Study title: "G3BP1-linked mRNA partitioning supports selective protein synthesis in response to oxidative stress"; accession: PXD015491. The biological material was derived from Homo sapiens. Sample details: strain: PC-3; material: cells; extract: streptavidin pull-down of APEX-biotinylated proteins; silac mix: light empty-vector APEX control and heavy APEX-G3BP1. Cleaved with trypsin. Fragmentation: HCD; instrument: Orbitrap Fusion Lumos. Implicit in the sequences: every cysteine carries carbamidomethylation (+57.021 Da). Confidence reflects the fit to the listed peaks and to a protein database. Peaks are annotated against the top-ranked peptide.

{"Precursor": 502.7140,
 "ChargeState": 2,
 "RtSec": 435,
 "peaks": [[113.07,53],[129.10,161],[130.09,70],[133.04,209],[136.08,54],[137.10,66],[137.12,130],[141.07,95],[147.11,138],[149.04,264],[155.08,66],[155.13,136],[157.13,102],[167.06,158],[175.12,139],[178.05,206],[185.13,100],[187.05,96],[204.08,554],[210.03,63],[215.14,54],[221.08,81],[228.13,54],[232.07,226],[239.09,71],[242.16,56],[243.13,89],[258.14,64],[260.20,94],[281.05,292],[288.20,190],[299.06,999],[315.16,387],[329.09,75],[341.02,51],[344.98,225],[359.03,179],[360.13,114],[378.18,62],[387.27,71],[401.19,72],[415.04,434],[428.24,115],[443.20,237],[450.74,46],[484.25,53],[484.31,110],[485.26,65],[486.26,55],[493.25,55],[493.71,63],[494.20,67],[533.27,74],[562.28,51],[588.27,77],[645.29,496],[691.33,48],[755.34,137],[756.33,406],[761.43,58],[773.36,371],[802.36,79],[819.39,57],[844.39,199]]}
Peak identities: y1 +K(+8) at 155.13, y2 +C at 315.16, y3 +I at 428.24, y4 +C at 588.27, y5 +G at 645.29, y6 +Q at 773.36, y7 +A at 844.39, b2 +CA at 232.07, b3 +Q at 360.13, y1-H2O at 137.12, y6-NH3 at 756.33, a1 at 133.04, a2 at 204.08, precursor-H2O++ at 493.71, precursor-NH3++ at 494.20
Peptide: CAQGCICK(+8)
ID confidence: firm, 99%
PTMs: a heavy SILAC label on K8
Formula: C31[13C]6H65N11[15N]2O13S3
Calculated monoisotopic mass: 1003.4129 Da
Mass error: +0.6 ppm
Explained intensity: 37%
Bond coverage: 7 of 7
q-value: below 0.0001
Observed mass: 1003.413 Da